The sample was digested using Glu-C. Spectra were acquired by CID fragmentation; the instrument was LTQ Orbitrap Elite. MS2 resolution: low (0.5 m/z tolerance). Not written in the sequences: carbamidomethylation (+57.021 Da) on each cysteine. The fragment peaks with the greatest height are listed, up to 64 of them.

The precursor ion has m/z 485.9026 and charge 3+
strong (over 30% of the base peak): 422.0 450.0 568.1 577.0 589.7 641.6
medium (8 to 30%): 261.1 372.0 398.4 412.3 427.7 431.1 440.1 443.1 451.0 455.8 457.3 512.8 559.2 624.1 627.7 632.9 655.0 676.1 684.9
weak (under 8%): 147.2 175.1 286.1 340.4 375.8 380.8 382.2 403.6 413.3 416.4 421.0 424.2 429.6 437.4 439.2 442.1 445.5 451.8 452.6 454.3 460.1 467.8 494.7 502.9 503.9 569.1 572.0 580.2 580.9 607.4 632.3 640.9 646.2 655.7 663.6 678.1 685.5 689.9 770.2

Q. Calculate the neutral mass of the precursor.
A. 1454.686 Da, i.e. (m/z − 1.00728) × 3.

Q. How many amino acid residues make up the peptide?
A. 13 residues.

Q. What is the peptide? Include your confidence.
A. SSEQNRGGNKHLE (near certain, 99%)

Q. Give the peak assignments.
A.
261.1: y(2)
398.4: y(3)
455.8: y(8)++
512.8: y(9)++
577.0: y(10)++
641.6: y(11)++
684.9: y(12)++
175.1: b(2)
655.0: b(12)++
286.1: b(3)-H2O
147.2: a(2)

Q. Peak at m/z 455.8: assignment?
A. m/z 455.8 is assigned as y(8)++, that is, the last 8 residues (RGGNKHLE), charge 2+.